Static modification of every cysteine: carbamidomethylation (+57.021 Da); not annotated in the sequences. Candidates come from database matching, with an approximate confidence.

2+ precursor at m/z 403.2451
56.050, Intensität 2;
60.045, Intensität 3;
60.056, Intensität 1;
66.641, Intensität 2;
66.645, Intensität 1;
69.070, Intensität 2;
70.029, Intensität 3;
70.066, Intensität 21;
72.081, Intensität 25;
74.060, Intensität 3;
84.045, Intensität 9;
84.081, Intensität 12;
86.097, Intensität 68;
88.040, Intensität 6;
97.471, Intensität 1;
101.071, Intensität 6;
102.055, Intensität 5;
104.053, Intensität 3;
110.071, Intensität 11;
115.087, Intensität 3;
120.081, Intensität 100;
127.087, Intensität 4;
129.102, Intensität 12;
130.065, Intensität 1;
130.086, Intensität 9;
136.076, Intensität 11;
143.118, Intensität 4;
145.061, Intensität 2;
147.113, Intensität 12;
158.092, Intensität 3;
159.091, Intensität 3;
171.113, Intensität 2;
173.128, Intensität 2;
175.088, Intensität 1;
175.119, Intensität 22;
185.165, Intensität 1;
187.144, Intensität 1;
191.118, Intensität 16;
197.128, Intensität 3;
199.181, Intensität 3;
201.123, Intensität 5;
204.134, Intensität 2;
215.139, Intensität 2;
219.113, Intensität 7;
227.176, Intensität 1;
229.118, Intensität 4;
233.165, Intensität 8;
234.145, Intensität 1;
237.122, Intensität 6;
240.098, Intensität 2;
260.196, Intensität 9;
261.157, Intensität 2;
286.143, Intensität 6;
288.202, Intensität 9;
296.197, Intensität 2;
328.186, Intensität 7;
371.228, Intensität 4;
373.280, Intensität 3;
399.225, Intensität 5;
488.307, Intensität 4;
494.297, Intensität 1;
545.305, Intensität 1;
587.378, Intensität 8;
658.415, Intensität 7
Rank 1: FAVDIIK
Confidence in the match: probable, 95%
Other candidates: -
Chemical formula: C39H64N8O10
Precursor error: +1.4 ppm
Share of listed intensity explained: 65%
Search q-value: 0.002
From protein: Inorganic pyrophosphatase (Ppa1, Q9D819)
Position in protein: 215-221
Cleavage: one end was not made by the enzyme
Fragment ions: 72.081 is V immonium, 84.081 is K-NH3 immonium, 86.097 is L/I immonium, 88.040 is D immonium, 120.081 is F immonium, 129.102 is y1-H2O, 130.086 is y1-NH3, 143.118 is internal AV-CO, 147.113 is y1, 171.113 is internal AV, 191.118 is a2, 199.181 is internal II-CO, 201.123 is internal DI-CO, 219.113 is b2, 227.176 is internal II, 229.118 is internal DI, 260.196 is y2, 328.186 is internal VDI, 373.280 is y3, 399.225 is internal AVDI, 488.307 is y4, 587.378 is y5, 658.415 is y6

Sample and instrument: This sample is of Mus musculus origin. Sample conditions: genotype: wild type. The proteins had been digested by trypsin. Spectra were acquired by HCD fragmentation; the instrument was Q Exactive Plus.